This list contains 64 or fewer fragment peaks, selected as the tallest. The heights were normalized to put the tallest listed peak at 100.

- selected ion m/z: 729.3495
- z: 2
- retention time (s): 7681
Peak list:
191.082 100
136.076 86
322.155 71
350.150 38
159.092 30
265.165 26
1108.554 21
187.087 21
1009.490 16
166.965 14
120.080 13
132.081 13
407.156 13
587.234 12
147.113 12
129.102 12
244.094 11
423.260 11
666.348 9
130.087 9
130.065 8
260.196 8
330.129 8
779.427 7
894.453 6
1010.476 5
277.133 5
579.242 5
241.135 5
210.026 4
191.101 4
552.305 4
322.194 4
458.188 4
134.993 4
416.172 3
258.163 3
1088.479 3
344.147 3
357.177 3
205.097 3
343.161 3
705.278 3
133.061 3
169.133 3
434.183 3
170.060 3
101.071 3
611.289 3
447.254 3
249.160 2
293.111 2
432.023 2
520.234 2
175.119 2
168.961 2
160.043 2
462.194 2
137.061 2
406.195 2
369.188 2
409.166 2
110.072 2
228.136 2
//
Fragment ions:
129.102 y1-H2O+
130.087 y1-NH3+
136.076 immonium Y
147.113 y1+
159.092 immonium W
228.136 int(IN)
244.094 int(NE)
260.196 y2+
293.111 int(EY)
322.155 a2+
330.129 int(VDD)
343.161 int(DIN)
344.147 int(DDI)
350.150 b2+
357.177 int(INE)
406.195 int(EYL)
407.156 int(NEY)
423.260 y3+
458.188 int(DDIN)
552.305 y4+
666.348 y5+
779.427 y6+
894.453 y7+
1009.490 y8+
1108.554 y9+
Top candidate: YWVDDINEYLK
Posterior probability: 99%
Modified residues: none
Calculated monoisotopic mass: 1456.6874 Da
Share of listed intensity explained: 57%
Bond coverage: 9 of 10
Source protein: Na+/K+ ATPase, beta subunit, putative (IscW_ISCW016921, B7PDF7)
Location: 116-126
Protein's organism: Ixodes scapularis
Order not shown by the fragments: Y1-W2

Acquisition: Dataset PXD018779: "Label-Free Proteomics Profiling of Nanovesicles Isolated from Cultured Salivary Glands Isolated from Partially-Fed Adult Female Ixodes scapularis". The sample was obtained from Ixodes scapularis. Experimental condition: material: salivary gland extracellular vesicles; time: partially fed adult female, 24 hours ex vivo culture; medium: L15C300 vesicle-free medium; extract: sucrose gradient vesicle fraction. Digest: trypsin. The spectra were recorded on Q Exactive HF.